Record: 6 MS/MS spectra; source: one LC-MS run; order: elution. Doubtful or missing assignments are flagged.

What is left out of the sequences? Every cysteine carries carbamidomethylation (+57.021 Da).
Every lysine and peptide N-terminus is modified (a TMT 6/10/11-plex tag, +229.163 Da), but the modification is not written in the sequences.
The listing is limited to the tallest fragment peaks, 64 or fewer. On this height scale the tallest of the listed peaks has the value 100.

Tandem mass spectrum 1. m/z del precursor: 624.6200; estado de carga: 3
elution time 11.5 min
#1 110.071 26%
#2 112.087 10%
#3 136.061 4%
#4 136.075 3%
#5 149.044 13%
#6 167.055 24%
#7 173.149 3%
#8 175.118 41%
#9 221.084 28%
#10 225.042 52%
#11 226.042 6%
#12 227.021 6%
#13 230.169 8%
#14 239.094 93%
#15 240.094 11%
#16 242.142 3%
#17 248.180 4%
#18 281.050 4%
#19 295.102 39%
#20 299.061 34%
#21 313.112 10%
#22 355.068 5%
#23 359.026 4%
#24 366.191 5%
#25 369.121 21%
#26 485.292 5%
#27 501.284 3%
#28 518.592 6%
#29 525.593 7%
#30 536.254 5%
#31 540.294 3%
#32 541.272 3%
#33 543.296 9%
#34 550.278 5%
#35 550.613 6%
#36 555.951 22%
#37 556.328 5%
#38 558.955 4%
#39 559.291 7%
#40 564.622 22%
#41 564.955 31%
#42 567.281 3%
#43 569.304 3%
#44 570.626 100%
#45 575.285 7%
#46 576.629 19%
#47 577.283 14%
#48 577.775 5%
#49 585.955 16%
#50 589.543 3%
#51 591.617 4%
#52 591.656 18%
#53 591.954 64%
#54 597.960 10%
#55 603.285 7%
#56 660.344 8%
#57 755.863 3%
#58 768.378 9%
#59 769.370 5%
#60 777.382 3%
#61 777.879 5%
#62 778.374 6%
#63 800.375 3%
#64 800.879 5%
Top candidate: TTS[Phospho]QSSMHM[Oxidation]APGRR
Confidence in the match: 0.30
Alternative assignments: T[Phospho]TSQSSM[Oxidation]HMAPGRR 0.15; TTS[Phospho]QSSM[Oxidation]HMAPGRR 0.15; TT[Phospho]SQSSM[Oxidation]HMAPGRR 0.10
Peaks accounted for under the best match: Imm-H = 110.071; Imm-R-17 = 112.087; y1 = 175.118; cleaved tag = 230.169; y4 = 485.292; b3-98 = 501.284; b8-98^2+ = 536.254; y5 = 556.328; precursor-98^3+ = 591.954; precursor-64^3+ = 603.285; b13-98^2+ = 800.375; b13-98^2+ iso1 = 800.879

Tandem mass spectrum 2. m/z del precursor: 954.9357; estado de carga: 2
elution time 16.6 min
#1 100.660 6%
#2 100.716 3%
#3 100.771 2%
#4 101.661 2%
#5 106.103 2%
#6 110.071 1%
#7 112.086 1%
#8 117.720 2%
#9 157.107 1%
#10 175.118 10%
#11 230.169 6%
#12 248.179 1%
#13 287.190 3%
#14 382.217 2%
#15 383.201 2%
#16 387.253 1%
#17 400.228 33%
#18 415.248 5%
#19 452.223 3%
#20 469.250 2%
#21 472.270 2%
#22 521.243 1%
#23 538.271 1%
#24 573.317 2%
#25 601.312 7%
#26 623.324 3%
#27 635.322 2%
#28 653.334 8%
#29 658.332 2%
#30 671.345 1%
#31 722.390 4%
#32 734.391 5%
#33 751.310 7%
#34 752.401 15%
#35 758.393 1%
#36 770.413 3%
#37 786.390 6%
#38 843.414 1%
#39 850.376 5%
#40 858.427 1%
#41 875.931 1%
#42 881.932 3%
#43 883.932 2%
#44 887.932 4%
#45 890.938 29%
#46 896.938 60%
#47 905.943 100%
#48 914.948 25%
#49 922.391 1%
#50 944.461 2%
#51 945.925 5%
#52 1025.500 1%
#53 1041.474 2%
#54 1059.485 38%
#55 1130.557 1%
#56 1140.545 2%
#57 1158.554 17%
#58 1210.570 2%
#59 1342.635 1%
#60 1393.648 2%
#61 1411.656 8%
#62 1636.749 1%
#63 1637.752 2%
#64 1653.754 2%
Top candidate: GQGEGQGTDVPSS[Phospho]PQR
Confidence in the match: 0.99
Peaks accounted for: Imm-R-17 = 112.086; y1-18 = 157.107; y1 = 175.118; cleaved tag = 230.169; b1 = 287.190; y3-18 = 382.217; y3-17 = 383.201; a2 = 387.253; y3 = 400.228; b2 = 415.248; y4-98 = 469.250; b3 = 472.270; a4 = 573.317; b4 = 601.312; y6-98 = 653.334; b5 = 658.332; y6 = 751.310; y7-98 = 752.401; a6 = 758.393; b6 = 786.390; b7 = 843.414; y7 = 850.376; precursor-98^2+ = 905.943; b8 = 944.461; precursor-18^2+ = 945.925; y10-98 = 1025.500; b9-18 = 1041.474; b9 = 1059.485; a10 = 1130.557; b10-18 = 1140.545; b10 = 1158.554; y12-98 = 1210.570; b12 = 1342.635; b13-98 = 1411.656

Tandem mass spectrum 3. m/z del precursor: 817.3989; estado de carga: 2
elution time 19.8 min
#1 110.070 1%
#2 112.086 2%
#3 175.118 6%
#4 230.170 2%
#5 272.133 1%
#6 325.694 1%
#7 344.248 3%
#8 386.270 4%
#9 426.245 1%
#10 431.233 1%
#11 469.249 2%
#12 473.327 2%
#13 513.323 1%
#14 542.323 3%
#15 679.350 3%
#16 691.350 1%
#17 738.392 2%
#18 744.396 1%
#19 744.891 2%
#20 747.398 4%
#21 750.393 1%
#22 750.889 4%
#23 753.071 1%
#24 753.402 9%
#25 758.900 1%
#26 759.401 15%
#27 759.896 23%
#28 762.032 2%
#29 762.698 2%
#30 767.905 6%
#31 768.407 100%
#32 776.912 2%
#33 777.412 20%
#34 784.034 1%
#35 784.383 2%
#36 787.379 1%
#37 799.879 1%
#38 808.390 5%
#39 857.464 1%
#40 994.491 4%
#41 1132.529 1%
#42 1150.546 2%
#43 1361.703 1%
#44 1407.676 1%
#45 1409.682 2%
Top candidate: RSS[Phospho]SVEFTAANR
Confidence in the match: 0.55
Alternative assignments: RS[Phospho]SSVEFTAANR 0.45
Peaks accounted for under the best match: Imm-R-17 = 112.086; y1 = 175.118; cleaved tag = 230.170; y2-17 = 272.133; b1 = 386.270; y4 = 431.233; b3-98 = 542.323; y6 = 679.350; precursor-98^2+ = 768.407; y7 = 808.390; b6-98 = 857.464; y9 = 994.491; y11-98 = 1150.546; b11-98 = 1361.703

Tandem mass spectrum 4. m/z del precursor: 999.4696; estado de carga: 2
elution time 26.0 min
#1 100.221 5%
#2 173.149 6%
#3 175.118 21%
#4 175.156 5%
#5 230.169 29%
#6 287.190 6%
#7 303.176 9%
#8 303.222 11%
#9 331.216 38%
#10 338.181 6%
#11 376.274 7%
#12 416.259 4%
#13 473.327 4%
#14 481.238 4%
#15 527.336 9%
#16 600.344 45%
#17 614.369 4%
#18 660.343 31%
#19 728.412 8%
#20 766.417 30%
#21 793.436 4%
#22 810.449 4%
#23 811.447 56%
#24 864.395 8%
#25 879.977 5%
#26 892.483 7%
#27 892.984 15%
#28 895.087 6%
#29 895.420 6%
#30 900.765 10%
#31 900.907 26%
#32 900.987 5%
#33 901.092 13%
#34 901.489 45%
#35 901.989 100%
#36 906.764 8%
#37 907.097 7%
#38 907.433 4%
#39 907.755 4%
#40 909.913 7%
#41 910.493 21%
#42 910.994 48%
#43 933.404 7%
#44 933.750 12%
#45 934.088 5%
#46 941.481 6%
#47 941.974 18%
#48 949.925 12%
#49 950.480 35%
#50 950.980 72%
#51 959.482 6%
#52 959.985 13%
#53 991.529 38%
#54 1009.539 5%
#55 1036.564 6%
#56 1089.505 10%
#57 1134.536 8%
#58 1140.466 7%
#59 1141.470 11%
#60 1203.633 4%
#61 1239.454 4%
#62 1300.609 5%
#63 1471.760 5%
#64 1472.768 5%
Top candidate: TPVSNT[Phospho]PQPS[Phospho]PSLQR
Confidence in the match: 0.99
Peaks accounted for: y1 = 175.118; cleaved tag = 230.169; y2 = 303.176; a1 = 303.222; b1 = 331.216; y3 = 416.259; b3 = 527.336; y5 = 600.344; b4 = 614.369; b5 = 728.412; y7-98 = 766.417; b6-98 = 811.447; y7 = 864.395; precursor-98^2+ = 950.480; precursor-98^2+ iso1 = 950.980; y9-98 = 991.529; b8-98 = 1036.564; y9 = 1089.505; b8 = 1134.536; b10-98 = 1300.609

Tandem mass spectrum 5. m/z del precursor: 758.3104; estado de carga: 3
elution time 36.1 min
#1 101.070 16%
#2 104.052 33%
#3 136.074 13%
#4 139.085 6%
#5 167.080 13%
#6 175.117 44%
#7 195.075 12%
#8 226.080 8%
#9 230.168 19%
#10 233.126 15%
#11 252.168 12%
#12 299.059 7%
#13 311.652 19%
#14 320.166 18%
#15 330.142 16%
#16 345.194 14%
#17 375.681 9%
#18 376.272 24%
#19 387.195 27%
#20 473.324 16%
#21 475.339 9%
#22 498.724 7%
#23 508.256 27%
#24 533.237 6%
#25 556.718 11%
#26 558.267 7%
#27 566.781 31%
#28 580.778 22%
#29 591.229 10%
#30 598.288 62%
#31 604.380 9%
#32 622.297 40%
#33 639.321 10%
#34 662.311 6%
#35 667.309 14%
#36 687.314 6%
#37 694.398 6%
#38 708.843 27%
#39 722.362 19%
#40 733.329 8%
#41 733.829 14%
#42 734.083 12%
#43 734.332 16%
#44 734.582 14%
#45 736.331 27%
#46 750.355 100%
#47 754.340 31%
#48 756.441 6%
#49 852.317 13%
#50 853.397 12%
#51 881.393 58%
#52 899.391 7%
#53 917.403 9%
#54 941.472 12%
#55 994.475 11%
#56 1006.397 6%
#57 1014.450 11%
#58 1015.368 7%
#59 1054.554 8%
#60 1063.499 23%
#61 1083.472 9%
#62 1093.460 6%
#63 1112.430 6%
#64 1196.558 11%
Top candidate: DYNQMIS[Phospho]PYSS[Phospho]PNPDR
Confidence in the match: 0.98
Peaks accounted for: Imm-Q = 101.070; Imm-M = 104.052; Imm-Y = 136.074; y1 = 175.117; cleaved tag = 230.168; b1 = 345.194; y3 = 387.195; b2 = 508.256; y9^2+ = 556.718; y10-98^2+ = 591.229; y5 = 598.288; b3 = 622.297; y6-98 = 667.309; a4 = 722.362; b4-17 = 733.329; b4 = 750.355; y7-98 = 754.340; y7 = 852.317; a5 = 853.397; b5 = 881.393; y8-98 = 917.403; b6 = 994.475; y9-98 = 1014.450; b7-98 = 1063.499; y9 = 1112.430

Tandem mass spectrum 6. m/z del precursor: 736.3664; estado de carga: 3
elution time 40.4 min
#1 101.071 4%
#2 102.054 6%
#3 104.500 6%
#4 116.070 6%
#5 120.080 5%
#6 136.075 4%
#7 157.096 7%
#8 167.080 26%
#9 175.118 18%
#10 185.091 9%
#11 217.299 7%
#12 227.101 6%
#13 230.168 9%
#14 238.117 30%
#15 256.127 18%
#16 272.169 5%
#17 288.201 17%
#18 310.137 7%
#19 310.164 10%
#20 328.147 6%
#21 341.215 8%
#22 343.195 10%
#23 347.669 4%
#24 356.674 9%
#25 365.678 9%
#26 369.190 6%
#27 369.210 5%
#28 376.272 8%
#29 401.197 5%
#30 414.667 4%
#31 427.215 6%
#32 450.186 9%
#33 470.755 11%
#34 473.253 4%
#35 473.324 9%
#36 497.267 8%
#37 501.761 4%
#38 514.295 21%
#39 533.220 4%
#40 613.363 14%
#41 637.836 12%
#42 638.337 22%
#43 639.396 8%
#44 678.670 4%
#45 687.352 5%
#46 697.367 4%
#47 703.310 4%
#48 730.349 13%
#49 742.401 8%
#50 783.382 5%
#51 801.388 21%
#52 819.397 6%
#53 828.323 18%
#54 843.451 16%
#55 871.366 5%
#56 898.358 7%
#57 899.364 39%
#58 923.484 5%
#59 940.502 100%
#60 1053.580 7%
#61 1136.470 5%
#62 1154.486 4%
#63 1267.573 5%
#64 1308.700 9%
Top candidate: SSS[Phospho]EQAPSALPTEVPEIR
Confidence in the match: 0.45
Alternative assignments: SS[Phospho]SEQAPSALPTEVPEIR 0.30; S[Phospho]SSEQAPSALPTEVPEIR 0.20
Peaks accounted for under the best match: Imm-Q = 101.071; Imm-E = 102.054; int(PS-28) = 157.096; int(PS-18) = 167.080; y1 = 175.118; int(PS) = 185.091; int(PE) = 227.101; cleaved tag = 230.168; int(APS-18) = 238.117; int(APS) = 256.127; y2 = 288.201; int(PTE-18) = 310.137; int(PTE) = 328.147; int(PSAL) = 369.210; int(PTEV) = 427.215; y8^2+ = 470.755; b3-98 = 473.253; y4-17 = 497.267; y4 = 514.295; y5 = 613.363; precursor-18^3+ = 730.349; y6 = 742.401; b6-98 = 801.388; b5 = 828.323; y7 = 843.451; a6 = 871.366; b6 = 899.364; y8-17 = 923.484; y8 = 940.502; y9 = 1053.580; b9-18 = 1136.470; b9 = 1154.486; b10 = 1267.573; y12 = 1308.700

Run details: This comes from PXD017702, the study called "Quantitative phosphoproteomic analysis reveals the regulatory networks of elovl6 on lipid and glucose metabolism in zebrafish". Sample: Danio rerio. Conditions of this sample: material: liver; extract: IMAC phosphopeptide enrichment; tmt mix: wild type and elovl6 knockout livers. Digestion was done with trypsin. Peptides were fragmented with HCD and the spectra were recorded on Q Exactive Plus.